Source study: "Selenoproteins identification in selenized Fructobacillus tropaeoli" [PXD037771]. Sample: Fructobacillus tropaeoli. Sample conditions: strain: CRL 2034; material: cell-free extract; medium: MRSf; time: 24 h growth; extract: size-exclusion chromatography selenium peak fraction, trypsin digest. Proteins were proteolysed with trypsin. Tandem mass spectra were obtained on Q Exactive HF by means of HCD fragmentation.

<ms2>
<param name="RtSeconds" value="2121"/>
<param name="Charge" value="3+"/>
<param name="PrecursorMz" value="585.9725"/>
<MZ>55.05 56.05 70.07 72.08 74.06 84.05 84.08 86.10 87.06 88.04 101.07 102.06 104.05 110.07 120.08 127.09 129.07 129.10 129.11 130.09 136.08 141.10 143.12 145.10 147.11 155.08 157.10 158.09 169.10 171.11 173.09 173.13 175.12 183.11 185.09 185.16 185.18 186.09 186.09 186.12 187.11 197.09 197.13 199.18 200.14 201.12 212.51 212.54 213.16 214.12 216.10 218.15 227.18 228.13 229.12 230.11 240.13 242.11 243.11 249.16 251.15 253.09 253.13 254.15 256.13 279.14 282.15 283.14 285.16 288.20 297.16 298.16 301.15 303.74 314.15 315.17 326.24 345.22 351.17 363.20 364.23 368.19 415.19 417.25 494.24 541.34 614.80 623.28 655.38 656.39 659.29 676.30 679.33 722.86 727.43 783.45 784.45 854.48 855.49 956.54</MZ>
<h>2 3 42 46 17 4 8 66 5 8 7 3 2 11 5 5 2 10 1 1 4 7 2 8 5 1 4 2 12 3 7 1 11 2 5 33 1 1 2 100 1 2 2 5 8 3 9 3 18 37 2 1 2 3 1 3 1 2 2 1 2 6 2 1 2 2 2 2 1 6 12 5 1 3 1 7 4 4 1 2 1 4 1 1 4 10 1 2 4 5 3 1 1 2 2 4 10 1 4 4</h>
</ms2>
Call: VLLIHDGKQEEMSTR
How sure: high
Bonds covered: 7 of 14; Protein: Translation initiation factor IF-3 (infC, A0ABM9MRF9); Location: 79-93; Organism: Fructobacillus tropaeoli; Neutral mass: 1754.896 Da; Stretches of unproven order: V1-L2, H5-E10, S13-T14
Labelled peaks:
Imm-L/I	86.10
Imm-V	72.08
a2	185.16
b2	213.16
Imm-T	74.06
y1	175.12
Imm-H	110.07
Imm-D	88.04
Imm-K-NH3	84.08
Imm-Q	101.07
b3	326.24
y4	494.24
Imm-E-H2O	84.05
y11^2	659.29
Imm-E	102.06
y1-NH3	158.09
Imm-M	104.05
y5	623.28
y3	363.20
internal DGK	301.15
Imm-R	129.11
internal LIH	364.23